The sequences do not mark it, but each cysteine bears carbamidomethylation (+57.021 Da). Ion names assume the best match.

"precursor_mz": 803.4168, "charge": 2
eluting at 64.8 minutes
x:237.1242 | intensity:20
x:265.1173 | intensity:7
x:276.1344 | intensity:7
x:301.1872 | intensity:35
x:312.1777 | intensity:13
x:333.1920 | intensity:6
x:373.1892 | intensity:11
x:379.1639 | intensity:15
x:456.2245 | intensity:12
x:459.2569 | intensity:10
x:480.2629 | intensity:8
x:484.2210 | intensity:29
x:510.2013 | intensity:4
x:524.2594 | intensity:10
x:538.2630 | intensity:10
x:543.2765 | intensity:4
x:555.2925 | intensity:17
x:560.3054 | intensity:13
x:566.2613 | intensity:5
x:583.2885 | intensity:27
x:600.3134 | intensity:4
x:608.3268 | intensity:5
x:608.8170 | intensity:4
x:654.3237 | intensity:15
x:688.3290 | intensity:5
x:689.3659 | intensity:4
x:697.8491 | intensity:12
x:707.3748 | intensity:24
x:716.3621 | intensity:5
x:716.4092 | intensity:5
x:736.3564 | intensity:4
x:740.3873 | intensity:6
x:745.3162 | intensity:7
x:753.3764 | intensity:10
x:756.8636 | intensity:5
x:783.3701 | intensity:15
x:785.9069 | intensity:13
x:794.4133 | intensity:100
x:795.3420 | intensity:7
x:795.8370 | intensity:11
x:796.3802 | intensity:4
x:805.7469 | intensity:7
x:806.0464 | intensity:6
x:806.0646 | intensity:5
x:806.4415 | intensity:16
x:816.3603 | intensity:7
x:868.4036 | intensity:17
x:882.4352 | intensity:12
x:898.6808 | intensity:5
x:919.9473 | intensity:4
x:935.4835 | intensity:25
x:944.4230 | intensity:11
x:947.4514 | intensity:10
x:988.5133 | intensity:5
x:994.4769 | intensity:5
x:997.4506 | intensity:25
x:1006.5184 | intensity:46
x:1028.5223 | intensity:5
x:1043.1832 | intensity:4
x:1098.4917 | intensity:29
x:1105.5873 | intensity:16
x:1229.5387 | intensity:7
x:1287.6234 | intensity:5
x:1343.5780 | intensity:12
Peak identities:
276.1344  int. FQ
301.1872  y3
373.1892  b3
459.2569  y5
484.2210  b4-NH3
543.2765  y6-NH3
560.3054  y6
583.2885  b5-NH3
600.3134  b5
608.3268  y12-H2O^2
608.8170  y12-NH3^2
654.3237  b6-NH3
689.3659  y7-H2O
707.3748  y7
783.3701  b7-NH3
794.4133  prec-H2O^2
806.4415  y8
882.4352  b8-NH3
935.4835  y9
988.5133  y10-H2O
1006.5184  y10
1028.5223  b9-H2O
1105.5873  y11
1287.6234  b12-H2O
Candidate sequences:
1) QPFQVAEVFTGTPGK | almost certain
Modified residues: none | Elemental formula: C74H112N18O22 | Neutral mass: 1604.819 Da | Specificity: one end was not made by the enzyme

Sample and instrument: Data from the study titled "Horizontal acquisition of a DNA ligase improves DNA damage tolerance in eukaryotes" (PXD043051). Species: Adineta vaga. Sample details: material: whole animal soluble protein extract. The sample was digested using trypsin. The mass spectrometer was timsTOF Pro.